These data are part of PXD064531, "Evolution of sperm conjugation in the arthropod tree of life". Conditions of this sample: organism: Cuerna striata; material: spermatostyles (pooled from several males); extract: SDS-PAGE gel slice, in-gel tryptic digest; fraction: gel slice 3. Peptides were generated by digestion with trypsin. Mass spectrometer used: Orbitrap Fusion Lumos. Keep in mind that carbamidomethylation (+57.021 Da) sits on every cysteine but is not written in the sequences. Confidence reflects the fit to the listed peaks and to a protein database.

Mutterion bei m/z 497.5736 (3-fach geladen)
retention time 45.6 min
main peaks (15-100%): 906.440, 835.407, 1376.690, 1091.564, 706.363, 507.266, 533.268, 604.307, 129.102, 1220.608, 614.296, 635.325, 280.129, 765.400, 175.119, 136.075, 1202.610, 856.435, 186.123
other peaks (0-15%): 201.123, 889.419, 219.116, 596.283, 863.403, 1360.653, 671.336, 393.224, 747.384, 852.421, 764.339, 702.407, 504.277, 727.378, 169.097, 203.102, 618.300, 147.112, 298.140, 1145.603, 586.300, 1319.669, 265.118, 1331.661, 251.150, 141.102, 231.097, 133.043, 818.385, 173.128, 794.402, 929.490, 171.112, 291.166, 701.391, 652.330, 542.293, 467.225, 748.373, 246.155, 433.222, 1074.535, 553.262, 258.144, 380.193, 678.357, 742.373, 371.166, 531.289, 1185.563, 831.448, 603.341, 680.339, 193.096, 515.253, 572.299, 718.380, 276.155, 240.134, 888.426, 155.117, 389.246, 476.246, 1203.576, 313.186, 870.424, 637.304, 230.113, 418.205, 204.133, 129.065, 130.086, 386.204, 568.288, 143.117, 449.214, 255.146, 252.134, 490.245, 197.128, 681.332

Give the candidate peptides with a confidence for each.
LHESFICAGGQSGK (99%)

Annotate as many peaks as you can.
147.112 [y1], 204.133 [y2], 291.166 [y3], 476.246 [y5], 533.268 [y6], 604.307 [y7], 764.339 [y8], 251.150 [b2], 380.193 [b3], 467.225 [b4], 614.296 [b5], 727.378 [b6], 129.102 [y1-H2O], 130.086 [y1-NH3], 186.123 [y2-H2O], 230.113 [y5-NH3^2+], 515.253 [y6-H2O], 586.300 [y7-H2O], 449.214 [b4-H2O], 596.283 [b5-H2O], 133.043 [imm C(cam)]